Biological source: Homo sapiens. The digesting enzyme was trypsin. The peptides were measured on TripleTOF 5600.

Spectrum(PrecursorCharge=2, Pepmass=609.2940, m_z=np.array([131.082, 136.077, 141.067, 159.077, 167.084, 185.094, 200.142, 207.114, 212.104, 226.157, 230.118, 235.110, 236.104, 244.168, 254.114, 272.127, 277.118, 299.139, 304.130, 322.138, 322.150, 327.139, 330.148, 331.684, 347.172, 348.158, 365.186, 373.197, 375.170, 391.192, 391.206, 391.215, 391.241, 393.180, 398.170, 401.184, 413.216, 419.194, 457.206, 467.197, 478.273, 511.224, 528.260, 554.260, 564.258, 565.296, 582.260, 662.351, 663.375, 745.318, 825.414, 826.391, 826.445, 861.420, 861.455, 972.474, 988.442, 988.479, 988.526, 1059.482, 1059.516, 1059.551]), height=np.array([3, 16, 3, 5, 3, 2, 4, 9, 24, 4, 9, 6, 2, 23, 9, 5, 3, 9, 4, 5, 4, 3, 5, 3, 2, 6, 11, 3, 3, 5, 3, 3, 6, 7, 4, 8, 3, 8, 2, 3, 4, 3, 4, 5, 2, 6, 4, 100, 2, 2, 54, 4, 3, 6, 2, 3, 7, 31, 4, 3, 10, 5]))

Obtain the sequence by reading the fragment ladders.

The neutral mass is 1216.573 Da for the 2+ precursor at m/z 609.2940.

Reading the y ions from the C-terminus, with water plus a proton (19.018) as the start:
y2 244.168: +225.150 = a gap that may be K + P (this step gives no order)
y3 391.241: +147.073 = F
y4 478.273: +87.032 = S
y5 565.296: +87.023 = S
y6 662.351: +97.055 = P
y7 825.414: +163.063 = Y
y8 988.479: +163.065 = Y
y9 1059.516: +71.037 = A
Going from the last y ion to the whole peptide (MH+): 158.06 = a gap that may be A + S, or G + T (this step gives no order)

Take a proton (1.007) as the start and read the b series from the N-terminus:
b2 159.077: +158.070 = a gap that may be A + S, or G + T (this step gives no order)
b3 230.118: +71.041 = A
b4 393.180: +163.062 = Y

From these steps alone: [158.070 Da]AYYPSSF[225.150 Da].

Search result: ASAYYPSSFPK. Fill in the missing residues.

AS weighs 158.069, for the gap of 158.070.
PK weighs 225.148, for the gap of 225.150.
The peptide's calculated mass is 1216.576 Da.

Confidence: 99%
What each peak is: y6 662.351 | y7 825.414 | y8 988.479 | b3-18 212.104 | y2 244.168 | immonium Y 136.077 | a4 365.186 | y9 1059.516 | b3 230.118 | int AY-28 207.114 | int PSS-18 254.114 | int YY-28 299.139 | int PSSF 419.194 | b4 393.180 | y5 565.296 | y3 391.241 | int AY 235.110 | int YPS 348.158 | b2 159.077 | int PSS 272.127 | int YPS-18 330.148 | y2-18 226.157 | y4 478.273 | int YY 327.139 | b4-18 375.170 | a2 131.082 | b2-18 141.067 | y6^2+ 331.684 | y7^2+ 413.216 | int PS-18 167.084 | int YYPS 511.224 | int PS 185.094